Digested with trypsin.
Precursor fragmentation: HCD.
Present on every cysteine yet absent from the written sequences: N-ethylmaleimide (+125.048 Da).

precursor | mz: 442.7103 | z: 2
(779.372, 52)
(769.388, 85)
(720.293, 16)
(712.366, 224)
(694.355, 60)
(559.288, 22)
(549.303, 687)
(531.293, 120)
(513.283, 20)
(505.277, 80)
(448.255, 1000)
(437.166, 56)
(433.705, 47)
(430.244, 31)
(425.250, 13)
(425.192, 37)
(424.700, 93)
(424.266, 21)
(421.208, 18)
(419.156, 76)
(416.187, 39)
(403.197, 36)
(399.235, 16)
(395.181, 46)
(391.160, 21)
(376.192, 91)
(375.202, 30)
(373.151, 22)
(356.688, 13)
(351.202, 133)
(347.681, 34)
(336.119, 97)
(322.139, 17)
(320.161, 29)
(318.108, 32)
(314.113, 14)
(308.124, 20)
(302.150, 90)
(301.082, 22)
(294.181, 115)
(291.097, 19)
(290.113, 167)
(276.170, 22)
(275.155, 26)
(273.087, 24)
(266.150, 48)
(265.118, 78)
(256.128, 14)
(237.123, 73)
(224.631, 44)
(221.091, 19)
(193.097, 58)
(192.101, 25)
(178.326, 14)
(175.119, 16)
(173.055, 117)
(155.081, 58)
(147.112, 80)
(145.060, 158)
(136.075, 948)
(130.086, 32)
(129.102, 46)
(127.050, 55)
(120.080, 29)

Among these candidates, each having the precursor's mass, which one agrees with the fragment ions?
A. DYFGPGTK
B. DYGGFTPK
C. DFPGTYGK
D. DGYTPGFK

Option D. Tally of matched b and y ions: 2 for A, 5 for B, 2 for C and 13 for D.

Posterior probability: 99%
Peak annotations:
120.08: immonium F
129.10: y1-18
130.09: y1-17
136.08: immonium Y
145.06: a2
147.11: y1
155.08: internal-PG
173.06: b2
193.10: internal-GY-28
221.09: internal-GY
224.63: y4(2+)
237.12: internal-YT-28
256.13: internal-TPG
265.12: internal-YT
266.15: y5-18(2+)
275.16: y5(2+)
276.17: y2-18
294.18: y2
302.15: internal-PGF
308.12: a3
318.11: b3-18
322.14: internal-GYT
336.12: b3
347.68: y6-18(2+)
351.20: y3
356.69: y6(2+)
376.19: y7-18(2+)
403.20: internal-TPGF
419.16: b4-18
430.24: y4-18
433.71: precursor-18(2+)
437.17: b4
448.26: y4
531.29: y5-18
549.30: y5
694.36: y6-18
712.37: y6
720.29: b7-18
769.39: y7